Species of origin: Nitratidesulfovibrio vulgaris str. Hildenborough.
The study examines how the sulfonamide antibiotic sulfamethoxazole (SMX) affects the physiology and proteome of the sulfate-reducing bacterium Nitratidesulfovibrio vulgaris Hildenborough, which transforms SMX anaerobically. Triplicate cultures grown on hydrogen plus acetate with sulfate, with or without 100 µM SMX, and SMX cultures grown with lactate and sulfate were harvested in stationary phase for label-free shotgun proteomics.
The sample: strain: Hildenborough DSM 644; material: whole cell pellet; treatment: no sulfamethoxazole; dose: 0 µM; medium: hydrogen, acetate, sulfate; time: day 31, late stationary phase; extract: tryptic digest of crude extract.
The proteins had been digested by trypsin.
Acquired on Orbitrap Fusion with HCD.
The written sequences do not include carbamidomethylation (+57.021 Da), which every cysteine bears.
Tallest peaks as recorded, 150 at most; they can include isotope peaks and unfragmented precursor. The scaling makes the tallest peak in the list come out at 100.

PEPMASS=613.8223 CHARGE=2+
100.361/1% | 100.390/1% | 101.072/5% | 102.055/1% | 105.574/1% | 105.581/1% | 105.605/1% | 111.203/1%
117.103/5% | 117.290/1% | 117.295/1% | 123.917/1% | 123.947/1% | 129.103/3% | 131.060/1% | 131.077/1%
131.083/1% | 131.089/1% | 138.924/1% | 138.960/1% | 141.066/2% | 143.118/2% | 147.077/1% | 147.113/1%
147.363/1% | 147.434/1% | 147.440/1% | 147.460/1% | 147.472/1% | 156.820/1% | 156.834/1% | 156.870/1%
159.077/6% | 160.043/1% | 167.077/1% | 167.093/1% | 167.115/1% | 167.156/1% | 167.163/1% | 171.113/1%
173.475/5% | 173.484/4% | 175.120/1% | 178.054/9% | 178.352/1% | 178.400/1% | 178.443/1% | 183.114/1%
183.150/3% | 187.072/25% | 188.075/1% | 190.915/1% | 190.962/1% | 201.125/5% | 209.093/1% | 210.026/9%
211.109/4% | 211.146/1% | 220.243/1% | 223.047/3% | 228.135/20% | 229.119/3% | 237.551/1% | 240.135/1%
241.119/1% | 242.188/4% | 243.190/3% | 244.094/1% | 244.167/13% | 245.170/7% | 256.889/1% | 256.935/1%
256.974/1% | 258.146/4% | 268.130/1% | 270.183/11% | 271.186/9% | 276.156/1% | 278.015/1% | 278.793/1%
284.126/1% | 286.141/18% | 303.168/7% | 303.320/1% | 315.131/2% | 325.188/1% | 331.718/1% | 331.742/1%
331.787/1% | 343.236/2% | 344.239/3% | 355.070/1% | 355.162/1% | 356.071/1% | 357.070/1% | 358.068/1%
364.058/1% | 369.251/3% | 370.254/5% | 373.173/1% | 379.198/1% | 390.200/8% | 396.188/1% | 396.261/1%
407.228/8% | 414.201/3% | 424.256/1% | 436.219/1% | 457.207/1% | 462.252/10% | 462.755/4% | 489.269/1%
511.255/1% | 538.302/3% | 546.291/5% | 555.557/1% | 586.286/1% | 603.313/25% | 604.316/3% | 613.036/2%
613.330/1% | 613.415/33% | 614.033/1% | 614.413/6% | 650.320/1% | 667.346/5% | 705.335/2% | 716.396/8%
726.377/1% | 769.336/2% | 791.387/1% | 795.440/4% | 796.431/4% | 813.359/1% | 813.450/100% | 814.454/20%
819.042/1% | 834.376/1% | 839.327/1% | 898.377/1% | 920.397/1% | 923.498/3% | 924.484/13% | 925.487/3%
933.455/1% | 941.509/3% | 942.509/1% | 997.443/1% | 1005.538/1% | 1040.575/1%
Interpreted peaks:
147.11	y1+
276.16	y2+
390.20	y3+
489.27	y4+
546.29	y5+
603.31	y6+
716.40	y7+
813.45	y8+
407.23	y8++
941.51	y9+
1040.58	y10+
187.07	b2+
286.14	b3+
414.20	b4+
511.26	b5+
129.10	y1-H2O+
373.17	y3-NH3+
586.29	y6-NH3+
795.44	y8-H2O+
796.43	y8-NH3+
923.50	y9-H2O+
924.48	y9-NH3+
462.25	y9-H2O++
268.13	b3-H2O+
396.19	b4-H2O+
159.08	a2+
258.15	a3+
143.12	IG-CO internal
171.11	IG internal
183.15	PI-CO internal
201.13	EV-CO internal
211.11	EV-H2O internal
211.15	PI internal
228.14	VQ internal
229.12	EV internal
244.09	NE internal
325.19	VQP internal
424.26	PIGGV internal
538.30	PIGGVN internal
101.07	imm(Q)
102.06	imm(E)
188.08	b2+ 13C
462.76	y9-H2O++ 13C
604.32	y6+ 13C
814.45	y8+ 13C
925.49	y9-NH3+ 13C
942.51	y9+ 13C
Putative peptide: GEVQPIGGVNEK
Probability correct: 99%
Theoretical neutral mass: 1225.6303 Da; Matched intensity: 61%; Bond coverage: 10 of 11; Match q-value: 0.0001; Organism: Nitratidesulfovibrio vulgaris; Measured neutral mass: 1225.630 Da